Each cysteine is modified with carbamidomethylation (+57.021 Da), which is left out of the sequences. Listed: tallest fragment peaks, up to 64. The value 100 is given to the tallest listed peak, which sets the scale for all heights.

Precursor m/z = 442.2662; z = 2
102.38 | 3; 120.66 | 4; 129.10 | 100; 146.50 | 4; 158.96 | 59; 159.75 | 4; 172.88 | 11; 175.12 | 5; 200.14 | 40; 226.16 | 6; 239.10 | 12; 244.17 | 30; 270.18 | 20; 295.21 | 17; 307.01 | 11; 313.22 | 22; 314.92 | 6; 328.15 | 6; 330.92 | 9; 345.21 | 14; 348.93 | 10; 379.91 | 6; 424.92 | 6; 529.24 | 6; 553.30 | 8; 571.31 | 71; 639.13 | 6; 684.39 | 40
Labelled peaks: 129.10 y_1-H2O; 571.31 y_5; 684.39 y_6; 200.14 b_2; 244.17 y_2; 313.22 b_3; 295.21 b_3-H2O; 345.21 y_3; 553.30 y_5-H2O; 226.16 y_2-H2O
Possible identities: {"AKLPETPK": "95%"}
Elemental formula: C40H70N10O12; Bond coverage: 4 of 7

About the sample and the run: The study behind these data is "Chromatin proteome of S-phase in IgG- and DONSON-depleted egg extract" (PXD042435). Biological source: Xenopus laevis. Conditions of this sample: material: egg extract replicating chromatin; fraction: band 06. Proteins were subjected to digestion with trypsin. Instrument used: Orbitrap Fusion Lumos.